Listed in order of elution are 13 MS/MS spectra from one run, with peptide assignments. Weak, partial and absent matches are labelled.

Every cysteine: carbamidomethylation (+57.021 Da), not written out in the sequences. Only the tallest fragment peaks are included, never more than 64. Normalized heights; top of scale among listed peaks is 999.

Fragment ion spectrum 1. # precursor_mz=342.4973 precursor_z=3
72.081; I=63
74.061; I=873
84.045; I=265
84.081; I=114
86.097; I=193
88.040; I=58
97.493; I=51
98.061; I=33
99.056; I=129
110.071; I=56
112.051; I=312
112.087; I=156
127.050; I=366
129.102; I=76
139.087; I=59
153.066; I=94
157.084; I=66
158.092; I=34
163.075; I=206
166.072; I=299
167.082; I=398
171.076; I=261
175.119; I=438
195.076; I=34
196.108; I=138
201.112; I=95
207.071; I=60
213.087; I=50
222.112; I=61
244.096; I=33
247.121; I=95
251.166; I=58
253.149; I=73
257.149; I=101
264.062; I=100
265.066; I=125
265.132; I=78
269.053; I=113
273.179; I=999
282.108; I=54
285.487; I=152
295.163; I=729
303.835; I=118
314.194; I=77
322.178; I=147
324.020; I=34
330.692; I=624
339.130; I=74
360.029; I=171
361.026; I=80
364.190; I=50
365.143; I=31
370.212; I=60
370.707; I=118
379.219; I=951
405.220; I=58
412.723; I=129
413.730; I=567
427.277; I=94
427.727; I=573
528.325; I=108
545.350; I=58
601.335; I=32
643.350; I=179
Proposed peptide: TS[Phospho]PDTLRR - 98%
Chemical formula: C38H69N14O17P | Calculated monoisotopic mass: 1024.4703 Da
Fragment assignments: 74.06: a1 | 86.10: L/I immonium | 88.04: D immonium | 112.09: R-NH3 immonium | 158.09: y1-NH3 | 171.08: b2-H3PO4 | 175.12: y1 | 213.09: internal PD | 253.15: y6^3 | 269.05: b2 | 273.18: y4^2 | 314.19: y2-NH3 | 322.18: y5-NH3^2 | 330.69: y5^2 | 370.21: y6-H2O^2 | 370.71: y6-NH3^2 | 379.22: y6^2 | 413.73: y7-H3PO4^2 | 427.28: y3-NH3 | 528.33: y4-NH3 | 545.35: y4 | 643.35: y5-NH3

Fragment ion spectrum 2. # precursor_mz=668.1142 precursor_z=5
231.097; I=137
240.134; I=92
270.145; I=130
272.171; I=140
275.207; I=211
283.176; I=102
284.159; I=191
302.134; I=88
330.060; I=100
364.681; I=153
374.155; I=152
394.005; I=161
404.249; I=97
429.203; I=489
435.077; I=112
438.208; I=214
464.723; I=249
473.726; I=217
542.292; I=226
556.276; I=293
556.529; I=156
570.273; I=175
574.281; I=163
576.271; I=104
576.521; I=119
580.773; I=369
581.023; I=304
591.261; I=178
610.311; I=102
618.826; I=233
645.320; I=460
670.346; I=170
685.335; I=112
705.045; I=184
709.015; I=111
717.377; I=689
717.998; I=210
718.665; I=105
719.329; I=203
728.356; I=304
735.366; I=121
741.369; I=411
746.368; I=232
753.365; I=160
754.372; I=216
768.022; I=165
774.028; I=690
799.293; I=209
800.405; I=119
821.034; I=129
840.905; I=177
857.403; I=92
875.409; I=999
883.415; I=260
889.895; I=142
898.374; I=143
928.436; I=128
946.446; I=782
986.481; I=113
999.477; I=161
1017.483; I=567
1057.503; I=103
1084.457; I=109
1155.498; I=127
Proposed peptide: HLLPTS[Phospho]GAAATAAAAAAAAAAVT[Phospho]AASTSYYGRDR - 15%; HLLPT[Phospho]SGAAATAAAAAAAAAAVT[Phospho]AASTSYYGRDR - 10%; HLLPTS[Phospho]GAAATAAAAAAAAAAVTAAS[Phospho]TSYYGRDR - 10%; HLLPT[Phospho]SGAAATAAAAAAAAAAVTAAS[Phospho]TSYYGRDR - 5%
Fragment assignments for the leading candidate: 429.20: b8^2 | 464.72: b9^2 | 728.36: b16^2 | 857.40: b8 | 928.44: b9 | 999.48: b10 | 1017.48: y8

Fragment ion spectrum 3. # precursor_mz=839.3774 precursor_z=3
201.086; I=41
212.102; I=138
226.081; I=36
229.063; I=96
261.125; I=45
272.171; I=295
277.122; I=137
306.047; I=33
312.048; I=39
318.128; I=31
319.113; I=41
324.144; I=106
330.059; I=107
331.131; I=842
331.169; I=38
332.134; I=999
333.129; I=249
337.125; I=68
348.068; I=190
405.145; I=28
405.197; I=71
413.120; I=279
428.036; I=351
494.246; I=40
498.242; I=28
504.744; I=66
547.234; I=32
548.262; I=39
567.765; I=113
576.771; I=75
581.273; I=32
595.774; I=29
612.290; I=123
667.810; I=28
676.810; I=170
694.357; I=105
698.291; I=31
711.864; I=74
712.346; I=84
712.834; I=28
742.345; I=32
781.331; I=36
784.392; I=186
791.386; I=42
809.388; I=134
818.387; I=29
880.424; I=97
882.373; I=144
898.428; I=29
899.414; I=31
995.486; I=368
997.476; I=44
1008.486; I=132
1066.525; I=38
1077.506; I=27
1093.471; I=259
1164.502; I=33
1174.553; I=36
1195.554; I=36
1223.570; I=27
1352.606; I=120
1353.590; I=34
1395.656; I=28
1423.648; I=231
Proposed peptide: REHASIDAQSGAEAPNPSTSAS[Phospho]PR - 80%; REHASIDAQSGAEAPNPSTS[Phospho]ASPR - 10%; REHASIDAQSGAEAPNPST[Phospho]SASPR - 5%
Fragment assignments for the leading candidate: 201.09: internal AE | 212.10: internal PN | 272.17: y2 | 405.20: b7^2 | 494.25: b4 | 498.24: y10-H3PO4^2 | 504.74: b9^2 | 547.23: y10^2 | 548.26: b10^2 | 567.77: b11-H2O^2 | 576.77: b11^2 | 581.27: b5 | 612.29: b12^2 | 667.81: b13-H2O^2 | 676.81: b13^2 | 694.36: b6 | 698.29: y6 | 784.39: y8-H3PO4 | 809.39: b7 | 880.42: b8 | 882.37: y8 | 898.43: y9-H3PO4 | 995.49: y10-H3PO4 | 1008.49: b9 | 1066.53: y11-H3PO4 | 1077.51: b10-H2O | 1093.47: y10 | 1164.50: y11 | 1195.55: y12-H3PO4 | 1223.57: b12 | 1352.61: b13 | 1395.66: a14 | 1423.65: b14

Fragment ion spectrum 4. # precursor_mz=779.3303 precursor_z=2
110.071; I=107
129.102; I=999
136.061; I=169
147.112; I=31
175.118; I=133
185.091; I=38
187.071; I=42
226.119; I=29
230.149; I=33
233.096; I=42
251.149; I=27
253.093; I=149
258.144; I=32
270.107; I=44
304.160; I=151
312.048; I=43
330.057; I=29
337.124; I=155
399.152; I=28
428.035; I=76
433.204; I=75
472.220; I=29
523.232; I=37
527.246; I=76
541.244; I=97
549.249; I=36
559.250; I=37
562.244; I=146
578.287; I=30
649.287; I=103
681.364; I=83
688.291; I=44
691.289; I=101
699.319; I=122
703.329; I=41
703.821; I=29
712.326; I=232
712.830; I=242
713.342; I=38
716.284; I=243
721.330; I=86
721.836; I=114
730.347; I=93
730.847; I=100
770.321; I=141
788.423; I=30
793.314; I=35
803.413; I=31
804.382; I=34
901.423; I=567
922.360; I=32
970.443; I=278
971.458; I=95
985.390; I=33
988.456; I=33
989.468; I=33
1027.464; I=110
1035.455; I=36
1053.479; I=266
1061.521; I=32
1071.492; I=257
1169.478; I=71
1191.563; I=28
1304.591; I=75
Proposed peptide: EMKTS[Phospho]PLEEEER - 75%; EMKT[Phospho]SPLEEEER - 25%
Organism: Macaca mulatta
Fragment assignments for the leading candidate: 175.12: y1 | 233.10: a2 | 304.16: y2 | 433.20: y3 | 472.22: b4-H2O | 559.25: b5-H3PO4 | 562.24: y4 | 649.29: y10^2 | 691.29: y5 | 730.35: prec-H3PO4^2 | 730.85: prec-H3PO4^2+i | 770.32: prec-H2O^2 | 804.38: y6 | 901.42: y7 | 970.44: y8-H3PO4 | 1027.46: b9-H3PO4 | 1071.49: y9-H3PO4 | 1169.48: y9

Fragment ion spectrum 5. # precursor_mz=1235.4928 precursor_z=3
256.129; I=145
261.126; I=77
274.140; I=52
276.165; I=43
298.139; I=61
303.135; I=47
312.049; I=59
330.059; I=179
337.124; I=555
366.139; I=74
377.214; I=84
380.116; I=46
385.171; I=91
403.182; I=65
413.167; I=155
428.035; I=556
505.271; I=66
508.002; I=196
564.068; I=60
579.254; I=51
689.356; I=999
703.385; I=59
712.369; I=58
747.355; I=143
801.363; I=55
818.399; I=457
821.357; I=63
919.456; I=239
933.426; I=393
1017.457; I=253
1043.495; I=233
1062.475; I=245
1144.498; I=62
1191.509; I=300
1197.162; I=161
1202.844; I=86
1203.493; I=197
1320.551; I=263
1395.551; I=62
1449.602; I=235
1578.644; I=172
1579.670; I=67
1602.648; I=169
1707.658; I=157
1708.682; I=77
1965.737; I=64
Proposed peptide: SVSEPAEDKKEQES[Phospho]DEEEEEEEEDEPSGATTR - 90%
Chemical formula: C143H223N38O75P | Calculated monoisotopic mass: 3703.4542 Da
Fragment assignments: 256.13: b3-H2O | 274.14: b3 | 276.17: y2 | 298.14: internal EPA | 377.21: y3 | 385.17: b4-H2O | 403.18: b4 | 413.17: internal PAED | 505.27: y5 | 689.36: y7 | 801.36: y8-NH3 | 818.40: y8 | 821.36: b15-H3PO4^2 | 933.43: y9 | 1062.48: y10 | 1191.51: y11 | 1202.84: prec-H3PO4^3 | 1320.55: y12 | 1449.60: y13 | 1578.64: y14 | 1602.65: y28-H3PO4^2 | 1707.66: y15 | 1965.74: y17

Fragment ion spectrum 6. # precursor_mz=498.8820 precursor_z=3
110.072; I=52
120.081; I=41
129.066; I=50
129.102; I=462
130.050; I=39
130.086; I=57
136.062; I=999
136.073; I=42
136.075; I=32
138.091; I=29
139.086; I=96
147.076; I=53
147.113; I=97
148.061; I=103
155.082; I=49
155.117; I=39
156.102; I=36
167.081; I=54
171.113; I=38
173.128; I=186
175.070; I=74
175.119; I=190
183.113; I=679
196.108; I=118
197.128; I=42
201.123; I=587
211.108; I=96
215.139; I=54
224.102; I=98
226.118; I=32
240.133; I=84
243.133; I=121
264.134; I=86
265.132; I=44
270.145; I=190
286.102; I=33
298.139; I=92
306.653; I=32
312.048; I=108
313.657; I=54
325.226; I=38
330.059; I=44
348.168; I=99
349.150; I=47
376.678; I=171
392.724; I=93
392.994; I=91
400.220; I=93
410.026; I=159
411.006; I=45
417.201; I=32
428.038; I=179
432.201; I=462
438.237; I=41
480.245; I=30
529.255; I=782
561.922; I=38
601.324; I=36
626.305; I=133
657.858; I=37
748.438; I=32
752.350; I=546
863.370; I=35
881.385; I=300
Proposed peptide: EVSSLEGS[Phospho]PPPCR - 99%
Chemical formula: C58H96N17O25PS | Calculated monoisotopic mass: 1493.6222 Da
Fragment assignments: 175.12: y1 | 201.12: a2 | 211.11: b2-H2O | 265.13: y4^2 | 298.14: b3-H2O | 313.66: y5^2 | 348.17: y6-H3PO4^2 | 376.68: y7-H3PO4^2 | 432.20: y3 | 529.26: y4 | 626.31: y5 | 752.35: y7-H3PO4 | 881.39: y8-H3PO4

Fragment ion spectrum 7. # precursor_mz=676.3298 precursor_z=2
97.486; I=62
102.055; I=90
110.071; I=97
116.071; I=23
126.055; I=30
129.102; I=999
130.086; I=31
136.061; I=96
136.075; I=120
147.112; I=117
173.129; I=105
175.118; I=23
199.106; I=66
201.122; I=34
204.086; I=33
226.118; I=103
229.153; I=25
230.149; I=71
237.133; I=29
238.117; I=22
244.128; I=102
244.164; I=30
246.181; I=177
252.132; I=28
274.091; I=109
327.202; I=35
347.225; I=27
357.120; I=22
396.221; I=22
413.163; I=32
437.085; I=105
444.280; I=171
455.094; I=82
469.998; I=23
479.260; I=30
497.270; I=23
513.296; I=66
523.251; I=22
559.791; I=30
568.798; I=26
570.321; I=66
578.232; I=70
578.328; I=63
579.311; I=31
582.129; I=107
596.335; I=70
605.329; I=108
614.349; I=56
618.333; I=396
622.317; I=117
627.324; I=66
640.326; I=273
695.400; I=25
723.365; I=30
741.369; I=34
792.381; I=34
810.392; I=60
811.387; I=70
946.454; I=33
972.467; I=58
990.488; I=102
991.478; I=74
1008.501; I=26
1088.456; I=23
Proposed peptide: [Gln->pyro-Glu]-QSVDKVTS[Phospho]PTKV - 99%
Chemical formula: C55H95N14O23P | Calculated monoisotopic mass: 1350.6432 Da
Fragment assignments: 229.15: y2-NH3 | 246.18: y2 | 327.20: internal PTK | 347.23: y3 | 413.16: b4 | 444.28: y4 | 513.30: y5-H3PO4 | 523.25: b5-H2O | 568.80: b11-H3PO4^2 | 614.35: y6-H3PO4 | 622.32: b6-H2O | 640.33: b6 | 723.37: b7-H2O | 741.37: b7 | 810.39: b8-H3PO4 | 811.39: y7 | 1008.50: b10-H3PO4 | 1088.46: b10-H2O

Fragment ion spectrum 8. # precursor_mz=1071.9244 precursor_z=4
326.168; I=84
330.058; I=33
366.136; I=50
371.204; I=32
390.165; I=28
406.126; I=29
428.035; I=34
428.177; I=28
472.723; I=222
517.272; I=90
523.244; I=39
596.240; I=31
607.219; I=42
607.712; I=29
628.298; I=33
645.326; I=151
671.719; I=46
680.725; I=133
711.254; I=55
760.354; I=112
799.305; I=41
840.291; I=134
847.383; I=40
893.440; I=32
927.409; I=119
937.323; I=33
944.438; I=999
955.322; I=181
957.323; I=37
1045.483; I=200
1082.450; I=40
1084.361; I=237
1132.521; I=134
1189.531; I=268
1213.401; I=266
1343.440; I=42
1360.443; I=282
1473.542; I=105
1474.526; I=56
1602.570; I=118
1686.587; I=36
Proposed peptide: DLHDDDEDEEM[Oxidation]LETADGESMNTEESNQGSTPSDQQQNK - 90%
Chemical formula: C165H254N48O82S2 | Calculated monoisotopic mass: 4283.6623 Da | Organism: Macaca mulatta
Fragment assignments: 371.20: y3-H2O | 390.17: internal EM[Oxidation]L | 406.13: internal EEM[Oxidation] | 428.18: internal PSDQ | 472.72: y8^2 | 517.27: y4 | 523.24: y9^2 | 628.30: y5-NH3 | 645.33: y5 | 671.72: b11-H2O^2 | 680.73: b11^2 | 711.25: b6 | 760.35: y6 | 840.29: b7 | 847.38: y7 | 927.41: y8-NH3 | 937.32: b8-H2O | 944.44: y8 | 955.32: b8 | 1045.48: y9 | 1084.36: b9 | 1132.52: y10 | 1189.53: y11 | 1213.40: b10 | 1360.44: b11 | 1473.54: b12 | 1602.57: b13

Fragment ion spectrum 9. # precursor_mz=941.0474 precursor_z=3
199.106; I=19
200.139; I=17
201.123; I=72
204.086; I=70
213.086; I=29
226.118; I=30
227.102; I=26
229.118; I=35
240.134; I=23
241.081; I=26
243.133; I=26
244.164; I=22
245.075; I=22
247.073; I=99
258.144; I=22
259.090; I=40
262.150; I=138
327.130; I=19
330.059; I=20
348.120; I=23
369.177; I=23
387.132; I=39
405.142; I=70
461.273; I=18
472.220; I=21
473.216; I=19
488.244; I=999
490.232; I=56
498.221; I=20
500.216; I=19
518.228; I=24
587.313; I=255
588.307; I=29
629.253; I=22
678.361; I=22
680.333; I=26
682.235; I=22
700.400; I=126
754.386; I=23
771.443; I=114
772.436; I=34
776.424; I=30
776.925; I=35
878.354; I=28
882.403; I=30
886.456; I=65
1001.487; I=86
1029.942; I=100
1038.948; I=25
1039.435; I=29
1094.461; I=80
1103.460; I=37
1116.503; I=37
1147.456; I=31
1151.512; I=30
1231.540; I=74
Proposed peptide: GTMDLES[Phospho]SSSEEEKDDDDALVPESR - 35%; GTMDLESS[Phospho]SSEEEKDDDDALVPESR - 25%; GTMDLESSSS[Phospho]EEEKDDDDALVPESR - 20%; GTMDLESSS[Phospho]SEEEKDDDDALVPESR - 20%
Fragment assignments for the leading candidate: 199.11: internal PE-CO | 201.12: internal DL-CO | 227.10: internal PE | 229.12: internal DL | 240.13: internal EK-H2O | 241.08: internal EE-H2O | 243.13: internal LE | 247.07: internal MD | 258.14: internal EK | 259.09: internal EE | 262.15: y2 | 348.12: internal TMD | 387.13: b4-H2O | 405.14: b4 | 488.24: y4 | 490.23: a5 | 500.22: b5-H2O | 518.23: b5 | 587.31: y5 | 629.25: b6-H2O | 700.40: y6 | 886.46: y8 | 1001.49: y9 | 1038.95: y19-H3PO4^2 | 1103.46: y20-H3PO4^2 | 1116.50: y10 | 1231.54: y11

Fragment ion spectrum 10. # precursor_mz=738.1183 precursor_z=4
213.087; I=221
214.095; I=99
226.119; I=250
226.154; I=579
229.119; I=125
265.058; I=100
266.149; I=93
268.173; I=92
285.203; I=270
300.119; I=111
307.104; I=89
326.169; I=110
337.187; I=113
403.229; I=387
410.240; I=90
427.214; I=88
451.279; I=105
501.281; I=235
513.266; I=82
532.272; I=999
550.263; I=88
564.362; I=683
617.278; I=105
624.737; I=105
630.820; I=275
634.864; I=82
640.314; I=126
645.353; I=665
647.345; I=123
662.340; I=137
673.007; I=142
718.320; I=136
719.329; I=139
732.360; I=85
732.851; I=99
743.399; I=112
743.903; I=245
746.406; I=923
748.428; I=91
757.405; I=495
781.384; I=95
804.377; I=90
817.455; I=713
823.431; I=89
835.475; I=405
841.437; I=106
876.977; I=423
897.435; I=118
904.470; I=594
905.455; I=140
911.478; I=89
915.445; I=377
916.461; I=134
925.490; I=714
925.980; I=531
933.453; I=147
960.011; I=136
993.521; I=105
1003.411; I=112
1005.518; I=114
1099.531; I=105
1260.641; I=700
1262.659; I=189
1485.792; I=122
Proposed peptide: KRPS[Phospho]LPSSPS[Phospho]PGLPKPSATSATLELDR - 95%
Chemical formula: C121H207N35O46P2 | Calculated monoisotopic mass: 2948.4410 Da | Organism: Macaca mulatta
Fragment assignments: 226.15: internal PK | 229.12: internal LD | 265.06: internal PS[Phospho] | 268.17: b2-NH3 | 285.20: b2 | 403.23: y3 | 410.24: internal PKPS | 451.28: b4-H3PO4 | 532.27: y4 | 550.26: b10-H3PO4^2 | 564.36: b5-H3PO4 | 630.82: y12^2 | 645.35: y5 | 662.34: b5 | 673.01: y19^3 | 743.40: y14^2 | 746.41: y6 | 835.48: b8-H3PO4 | 876.98: y17^2 | 904.47: y8 | 905.46: a8 | 911.48: y18-H3PO4^2 | 915.45: b8-H2O | 933.45: b8 | 960.01: y19-H3PO4^2 | 1005.52: y9 | 1099.53: b10-H3PO4 | 1260.64: y12 | 1485.79: y14

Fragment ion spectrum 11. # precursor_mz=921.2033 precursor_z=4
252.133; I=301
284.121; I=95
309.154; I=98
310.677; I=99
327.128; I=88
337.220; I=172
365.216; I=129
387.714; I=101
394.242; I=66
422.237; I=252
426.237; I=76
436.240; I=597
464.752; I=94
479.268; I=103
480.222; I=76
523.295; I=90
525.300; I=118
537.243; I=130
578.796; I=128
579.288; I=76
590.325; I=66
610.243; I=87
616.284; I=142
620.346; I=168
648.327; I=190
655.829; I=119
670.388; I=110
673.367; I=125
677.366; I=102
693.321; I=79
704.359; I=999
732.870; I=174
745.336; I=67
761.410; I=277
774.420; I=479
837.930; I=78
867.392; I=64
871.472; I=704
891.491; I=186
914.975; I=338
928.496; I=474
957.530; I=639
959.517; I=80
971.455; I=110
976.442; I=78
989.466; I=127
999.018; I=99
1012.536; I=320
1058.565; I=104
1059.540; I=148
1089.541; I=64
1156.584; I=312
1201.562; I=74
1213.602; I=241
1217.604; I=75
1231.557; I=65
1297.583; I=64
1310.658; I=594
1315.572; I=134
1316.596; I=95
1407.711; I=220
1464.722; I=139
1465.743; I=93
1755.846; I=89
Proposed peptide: EKVVS[Phospho]PPATPDNPADSPAPGPLGPPGPMGPPGPPGPPR - 98%
Chemical formula: C161H250N43O52PS | Calculated monoisotopic mass: 3680.7698 Da
Fragment assignments: 252.13: internal PGP | 284.12: internal PAD | 309.15: internal GPPG | 310.68: y6^2 | 327.13: internal PDN | 365.22: internal PGPL | 387.71: y8^2 | 422.24: internal PGPLG | 436.24: y9^2 | 464.75: y10^2 | 480.22: internal PPGPM | 523.30: y5 | 525.30: b5-H3PO4 | 537.24: internal PPGPMG | 578.80: y12^2 | 610.24: internal PDNPAD | 620.35: y6 | 655.83: y14^2 | 677.37: y7 | 704.36: y15^2 | 732.87: y16^2 | 774.42: y8 | 837.93: y18^2 | 871.47: y9 | 891.49: b9-H3PO4 | 914.98: y20^2 | 928.50: y10 | 971.46: b9-H2O | 989.47: b9 | 999.02: y22^2 | 1059.54: y11 | 1156.58: y12 | 1213.60: y13 | 1217.60: b12-H3PO4 | 1297.58: b12-H2O | 1310.66: y14 | 1315.57: b12 | 1407.71: y15 | 1464.72: y16 | 1755.85: b18-H3PO4

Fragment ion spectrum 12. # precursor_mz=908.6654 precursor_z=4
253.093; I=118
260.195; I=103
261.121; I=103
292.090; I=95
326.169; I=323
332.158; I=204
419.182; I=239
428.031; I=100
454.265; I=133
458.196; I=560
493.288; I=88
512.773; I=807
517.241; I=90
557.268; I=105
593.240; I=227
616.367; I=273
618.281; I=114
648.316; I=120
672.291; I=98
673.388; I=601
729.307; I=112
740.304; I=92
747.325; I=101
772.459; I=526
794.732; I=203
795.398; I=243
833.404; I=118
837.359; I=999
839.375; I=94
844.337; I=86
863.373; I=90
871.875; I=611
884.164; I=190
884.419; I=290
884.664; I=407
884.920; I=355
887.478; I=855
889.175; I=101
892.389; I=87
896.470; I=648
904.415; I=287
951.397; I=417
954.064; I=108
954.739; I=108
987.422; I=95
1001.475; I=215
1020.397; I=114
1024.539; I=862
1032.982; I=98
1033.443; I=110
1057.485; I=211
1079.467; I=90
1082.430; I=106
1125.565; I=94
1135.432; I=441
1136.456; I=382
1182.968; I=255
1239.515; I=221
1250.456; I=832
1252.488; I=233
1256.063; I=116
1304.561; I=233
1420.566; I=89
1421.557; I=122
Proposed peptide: RGEDAGMSSEDDGLPRS[Phospho]PPEMSLLHDVGPGTTIK - 90%
Chemical formula: C147H240N43O58PS2 | Calculated monoisotopic mass: 3630.6331 Da
Fragment assignments: 253.09: internal HD | 260.20: y2 | 458.20: b4 | 512.77: y10^2 | 616.37: y6 | 673.39: y7 | 772.46: y8 | 794.73: y22^3 | 837.36: b16^2 | 871.88: b17-H3PO4^2 | 884.16: prec-H3PO4^4 | 884.42: prec-H3PO4^4+i | 884.66: prec-H3PO4^4+2i | 884.92: prec-H3PO4^4+3i | 887.48: y9 | 896.47: y17^2 | 904.42: prec-NH3^4 | 954.06: b26^3 | 1020.40: b10 | 1024.54: y10 | 1033.44: b20-H3PO4^2 | 1082.43: b20^2 | 1135.43: b11 | 1182.97: b22-NH3^2 | 1239.52: b23-NH3^2 | 1250.46: b12 | 1304.56: b24^2 | 1420.57: b14 | 1421.56: b14+i

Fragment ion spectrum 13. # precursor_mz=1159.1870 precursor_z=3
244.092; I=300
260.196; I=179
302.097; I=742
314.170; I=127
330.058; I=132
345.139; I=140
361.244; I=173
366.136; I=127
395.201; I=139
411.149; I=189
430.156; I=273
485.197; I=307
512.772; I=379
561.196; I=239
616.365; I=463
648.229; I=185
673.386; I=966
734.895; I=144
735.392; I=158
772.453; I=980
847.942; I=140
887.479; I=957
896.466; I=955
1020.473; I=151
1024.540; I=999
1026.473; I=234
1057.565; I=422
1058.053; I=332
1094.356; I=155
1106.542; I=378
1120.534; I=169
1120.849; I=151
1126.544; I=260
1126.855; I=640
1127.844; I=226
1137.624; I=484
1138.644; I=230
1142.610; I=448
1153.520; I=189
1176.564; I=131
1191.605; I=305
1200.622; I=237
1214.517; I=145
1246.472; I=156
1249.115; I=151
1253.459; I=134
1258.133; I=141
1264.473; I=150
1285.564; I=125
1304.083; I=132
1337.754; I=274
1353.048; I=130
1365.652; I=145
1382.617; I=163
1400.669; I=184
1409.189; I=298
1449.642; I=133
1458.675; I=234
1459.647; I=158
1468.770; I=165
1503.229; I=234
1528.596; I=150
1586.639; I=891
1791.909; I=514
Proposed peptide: GEDAGMSSEDDGLPRS[Phospho]PPEMSLLHDVGPGTTIK - 99%
Chemical formula: C141H228N39O57PS2 | Calculated monoisotopic mass: 3474.5320 Da
Fragment assignments: 244.09: internal DAG | 260.20: y2 | 302.10: b3 | 361.24: y3 | 430.16: b5 | 512.77: y10^2 | 561.20: b6 | 616.37: y6 | 648.23: b7 | 673.39: y7 | 734.90: y14^2 | 735.39: y14^2+i | 772.45: y8 | 847.94: y16^2 | 887.48: y9 | 896.47: y17^2 | 1024.54: y10 | 1094.36: b11 | 1106.54: y20^2 | 1137.62: y11 | 1142.61: y22-H3PO4^2 | 1191.61: y22^2 | 1249.12: y23^2 | 1264.47: b13 | 1409.19: y27-H3PO4^2 | 1468.77: y14 | 1503.23: y29-H3PO4^2 | 1586.64: b16-H3PO4 | 1791.91: y17

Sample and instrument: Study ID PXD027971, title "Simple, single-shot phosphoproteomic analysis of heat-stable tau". Species listed for the study: Macaca mulatta and Rattus norvegicus. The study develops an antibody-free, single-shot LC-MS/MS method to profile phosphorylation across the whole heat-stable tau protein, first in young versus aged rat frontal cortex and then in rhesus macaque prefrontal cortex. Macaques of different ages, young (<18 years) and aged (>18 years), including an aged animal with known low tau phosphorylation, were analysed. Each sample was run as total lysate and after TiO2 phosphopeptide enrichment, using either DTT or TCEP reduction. Heat-stable (boiled, high salt, beta-mercaptoethanol) brain lysate; DTT or TCEP reduction, iodoacetamide alkylation, trypsin digestion, C18 desalting; total or TiO2-enriched phosphopeptides; nanoAcquity C18 140 min gradient, Q Exactive Plus, top-20 DDA HCD. Recorded for this sample: material: dorsolateral prefrontal cortex; time: 7 years of age; age group: young; extract: heat-stable fraction, TiO2 phosphopeptide enrichment. The protease here was trypsin.